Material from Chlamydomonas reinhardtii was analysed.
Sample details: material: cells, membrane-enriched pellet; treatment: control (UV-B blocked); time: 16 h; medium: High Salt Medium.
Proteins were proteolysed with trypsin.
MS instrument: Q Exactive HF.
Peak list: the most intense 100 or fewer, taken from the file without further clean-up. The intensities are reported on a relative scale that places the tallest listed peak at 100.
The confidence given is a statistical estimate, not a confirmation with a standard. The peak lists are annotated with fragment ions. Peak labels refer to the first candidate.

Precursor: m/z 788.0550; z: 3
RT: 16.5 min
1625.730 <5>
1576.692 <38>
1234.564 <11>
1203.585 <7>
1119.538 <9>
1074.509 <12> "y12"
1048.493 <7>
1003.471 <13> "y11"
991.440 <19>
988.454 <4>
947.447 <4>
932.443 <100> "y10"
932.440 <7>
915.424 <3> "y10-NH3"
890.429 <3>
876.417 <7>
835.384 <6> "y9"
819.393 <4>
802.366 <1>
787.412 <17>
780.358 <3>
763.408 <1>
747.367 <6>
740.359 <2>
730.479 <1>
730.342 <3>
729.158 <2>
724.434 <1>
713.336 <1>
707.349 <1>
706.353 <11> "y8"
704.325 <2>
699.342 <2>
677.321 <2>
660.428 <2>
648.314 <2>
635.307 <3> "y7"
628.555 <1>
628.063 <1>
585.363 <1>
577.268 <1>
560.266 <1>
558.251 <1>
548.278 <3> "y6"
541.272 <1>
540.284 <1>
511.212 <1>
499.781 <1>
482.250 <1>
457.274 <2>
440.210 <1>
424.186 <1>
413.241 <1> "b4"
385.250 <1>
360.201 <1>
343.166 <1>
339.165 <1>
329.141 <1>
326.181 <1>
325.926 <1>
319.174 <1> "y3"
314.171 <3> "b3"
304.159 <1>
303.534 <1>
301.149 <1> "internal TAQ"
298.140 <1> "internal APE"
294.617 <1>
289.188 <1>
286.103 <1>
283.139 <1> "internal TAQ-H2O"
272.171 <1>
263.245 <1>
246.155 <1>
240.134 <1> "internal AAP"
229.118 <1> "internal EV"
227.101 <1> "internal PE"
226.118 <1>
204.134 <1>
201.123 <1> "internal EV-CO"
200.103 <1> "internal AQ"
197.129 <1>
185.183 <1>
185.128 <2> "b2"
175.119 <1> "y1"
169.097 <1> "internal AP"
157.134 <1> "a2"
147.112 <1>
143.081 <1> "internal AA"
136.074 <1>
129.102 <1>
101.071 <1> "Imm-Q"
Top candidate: ALEVGAATSTSTAQAAPEASGATGSR
P(correct): 90%
Could also be: none found
Molecular formula: C95H160N30O40
Error: +1.0 ppm
Bond coverage: 12 of 25
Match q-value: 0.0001
Species: Chlamydomonas reinhardtii
Precursor neutral mass: 2361.143 Da